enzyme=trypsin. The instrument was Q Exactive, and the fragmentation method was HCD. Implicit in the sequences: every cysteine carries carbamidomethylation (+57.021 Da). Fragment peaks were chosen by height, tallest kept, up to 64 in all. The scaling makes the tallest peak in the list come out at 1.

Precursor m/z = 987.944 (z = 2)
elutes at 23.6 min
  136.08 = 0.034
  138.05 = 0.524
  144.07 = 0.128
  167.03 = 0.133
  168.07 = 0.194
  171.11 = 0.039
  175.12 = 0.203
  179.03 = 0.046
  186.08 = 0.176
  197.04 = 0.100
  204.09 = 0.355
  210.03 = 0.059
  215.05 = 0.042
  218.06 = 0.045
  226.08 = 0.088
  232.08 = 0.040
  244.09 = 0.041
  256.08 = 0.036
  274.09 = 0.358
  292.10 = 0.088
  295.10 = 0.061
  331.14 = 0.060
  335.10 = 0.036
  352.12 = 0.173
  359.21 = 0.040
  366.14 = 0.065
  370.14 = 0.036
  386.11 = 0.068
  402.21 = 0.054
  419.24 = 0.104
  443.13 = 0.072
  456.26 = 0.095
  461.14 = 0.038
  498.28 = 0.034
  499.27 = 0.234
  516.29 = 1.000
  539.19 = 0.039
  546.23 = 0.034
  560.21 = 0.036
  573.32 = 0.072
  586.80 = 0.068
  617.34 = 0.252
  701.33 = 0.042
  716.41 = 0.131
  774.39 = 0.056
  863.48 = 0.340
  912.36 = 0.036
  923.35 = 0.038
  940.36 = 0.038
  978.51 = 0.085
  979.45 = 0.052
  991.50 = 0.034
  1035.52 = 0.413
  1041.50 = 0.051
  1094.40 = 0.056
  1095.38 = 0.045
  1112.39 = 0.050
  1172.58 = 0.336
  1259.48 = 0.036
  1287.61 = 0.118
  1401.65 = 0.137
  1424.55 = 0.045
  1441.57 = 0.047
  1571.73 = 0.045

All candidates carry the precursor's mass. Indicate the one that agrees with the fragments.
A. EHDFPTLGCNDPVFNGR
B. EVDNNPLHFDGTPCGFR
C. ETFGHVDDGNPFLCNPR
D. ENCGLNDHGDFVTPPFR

D; ENCGLNDHGDFVTPPFR. The counts of b and y ions that match are 1 for A, 1 for B, 2 for C and 17 for D.

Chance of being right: 99%
Peak assignments:
  175.12 y_1
  419.24 y_3
  516.29 y_4
  617.34 y_5
  716.41 y_6
  863.48 y_7
  978.51 y_8
  1035.52 y_9
  1172.58 y_10
  586.80 y_10++
  1287.61 y_11
  1401.65 y_12
  701.33 y_12++
  244.09 b_2
  461.14 b_4
  940.36 b_8
  1259.48 b_11
  402.21 y_3-NH3
  498.28 y_4-H2O
  499.27 y_4-NH3
  226.08 b_2-H2O
  386.11 b_3-H2O
  443.13 b_4-H2O
  1094.40 b_10-H2O
  1095.38 b_10-NH3
  1441.57 b_13-H2O
  912.36 a_8
  171.11 GL internal
  218.06 CG internal
  331.14 CGL internal